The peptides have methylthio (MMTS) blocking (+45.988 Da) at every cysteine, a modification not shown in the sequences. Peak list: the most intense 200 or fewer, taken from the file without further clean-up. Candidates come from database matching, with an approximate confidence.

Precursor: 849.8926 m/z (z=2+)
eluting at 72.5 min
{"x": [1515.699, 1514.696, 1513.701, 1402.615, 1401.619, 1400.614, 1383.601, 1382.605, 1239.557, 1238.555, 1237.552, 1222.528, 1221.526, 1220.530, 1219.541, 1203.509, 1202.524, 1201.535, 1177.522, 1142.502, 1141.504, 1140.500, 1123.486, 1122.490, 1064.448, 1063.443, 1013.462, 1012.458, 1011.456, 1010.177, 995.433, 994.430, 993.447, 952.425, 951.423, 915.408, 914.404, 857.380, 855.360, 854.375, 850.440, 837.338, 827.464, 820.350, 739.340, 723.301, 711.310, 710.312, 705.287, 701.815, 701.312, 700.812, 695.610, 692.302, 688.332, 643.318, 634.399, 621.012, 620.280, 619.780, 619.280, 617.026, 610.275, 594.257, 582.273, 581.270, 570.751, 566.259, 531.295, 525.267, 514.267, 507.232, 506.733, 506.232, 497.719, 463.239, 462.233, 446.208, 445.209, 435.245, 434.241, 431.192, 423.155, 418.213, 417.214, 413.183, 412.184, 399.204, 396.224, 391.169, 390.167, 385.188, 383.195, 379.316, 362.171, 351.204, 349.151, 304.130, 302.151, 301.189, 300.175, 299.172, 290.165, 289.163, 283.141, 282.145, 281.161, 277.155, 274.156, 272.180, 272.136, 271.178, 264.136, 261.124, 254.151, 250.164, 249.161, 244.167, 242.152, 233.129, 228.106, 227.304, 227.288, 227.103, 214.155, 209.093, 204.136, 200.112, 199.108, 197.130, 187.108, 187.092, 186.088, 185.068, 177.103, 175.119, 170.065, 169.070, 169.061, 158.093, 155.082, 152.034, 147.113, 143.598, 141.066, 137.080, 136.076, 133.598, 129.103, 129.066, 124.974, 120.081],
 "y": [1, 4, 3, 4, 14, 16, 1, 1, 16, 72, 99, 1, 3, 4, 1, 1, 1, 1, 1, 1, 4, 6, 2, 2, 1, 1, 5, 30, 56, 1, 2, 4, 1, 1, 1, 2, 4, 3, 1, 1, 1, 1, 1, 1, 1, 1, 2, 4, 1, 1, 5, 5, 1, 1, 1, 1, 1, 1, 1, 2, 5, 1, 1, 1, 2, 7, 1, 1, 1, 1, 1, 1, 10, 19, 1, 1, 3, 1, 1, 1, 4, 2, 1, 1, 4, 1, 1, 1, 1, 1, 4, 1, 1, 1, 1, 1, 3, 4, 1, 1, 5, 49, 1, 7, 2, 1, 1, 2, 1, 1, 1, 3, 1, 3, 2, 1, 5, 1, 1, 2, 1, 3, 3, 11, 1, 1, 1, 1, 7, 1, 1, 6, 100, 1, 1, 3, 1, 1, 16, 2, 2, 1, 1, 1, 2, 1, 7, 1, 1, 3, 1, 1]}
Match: GQIYPEPGFEYENR
Certainty: 99%
Monoisotopic mass: 1697.7686 Da
Precursor mass error: +1.2 ppm
Bond coverage: 11 of 13
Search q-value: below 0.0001
Organism: Arabidopsis thaliana
Residues the ladder does not order: G1-Q2, Y11-E12
Fragment matches: 186.088: b2, 1237.552: y10, 1238.555: y10 13C, 1011.456: y8, 299.172: b3, 1012.458: y8 13C, 506.232: y8++, 169.061: b2-NH3, 1400.614: y11, 1239.557: y10 13C2, 1401.619: y11 13C, 227.103: internal-PE, 506.733: y8++ 13C, 289.163: y2, 199.108: internal-PE-CO, 581.270: y4, 136.076: imm Y, 1140.500: y9, 187.092: b2 13C, 300.175: b3 13C, 249.161: internal-IY-CO, 701.312: y11++ 13C, 700.812: y11++, 1013.462: y8 13C2, 619.280: y10++, 1220.530: y10-NH3, 914.404: y7, 1141.504: y9 13C, 390.167: internal-YPE, 1514.696: y12 13C, 710.312: y5, 1402.615: y11 13C2, 994.430: y8-NH3, 434.241: a4, 261.124: internal-YP, 175.119: y1, 1513.701: y12, 462.233: b4, 1221.526: y10-NH3 13C, 271.178: a3, 857.380: y6, 233.129: internal-YP-CO, 277.155: internal-IY, 431.192: internal-EPGF, 155.082: internal-PG, 1122.490: y9-H2O, 619.780: y10++ 13C, 915.408: y7 13C, 995.433: y8-NH3 13C, 1123.486: y9-H2O 13C, 158.093: a2, 582.273: y4 13C, 711.310: y5 13C, 282.145: b3-NH3, 1219.541: y10-H2O, 445.209: b4-NH3, 701.815: y11++ 13C2, 1515.699: y12 13C2, 507.232: y8++ 13C2, 302.151: internal-PGF, 281.161: b3-H2O, 1383.601: y11-NH3, 723.301: internal-PGFEYE, 120.081: imm F, 228.106: internal-PE 13C, 1142.502: y9 13C2, 446.208: b4-NH3 13C, 692.302: y5-H2O, 993.447: y8-H2O, 170.065: b2-NH3 13C, 250.164: internal-IY-CO 13C, 610.275: y10-H2O++, 594.257: internal-PGFEY, 214.155: internal-QI-CO, 620.280: y10++ 13C2, 272.136: y2-NH3, 497.719: y8-NH3++, 209.093: internal-PE-H2O, 242.152: internal-QI, 570.751: y9++, 290.165: y2 13C, 463.239: b4 13C, 391.169: internal-YPE 13C, 1222.528: y10-NH3 13C2, 137.080: imm Y 13C, 688.332: b6, 435.245: a4 13C, 272.180: a3 13C, 1382.605: y11-H2O, 200.112: internal-PE-CO 13C

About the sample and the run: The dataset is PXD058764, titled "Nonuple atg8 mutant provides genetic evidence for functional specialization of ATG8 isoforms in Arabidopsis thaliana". Taxonomy: Arabidopsis thaliana. Enzyme used for proteolysis: trypsin. MS instrument: Orbitrap Exploris 480 | fragmentation: HCD.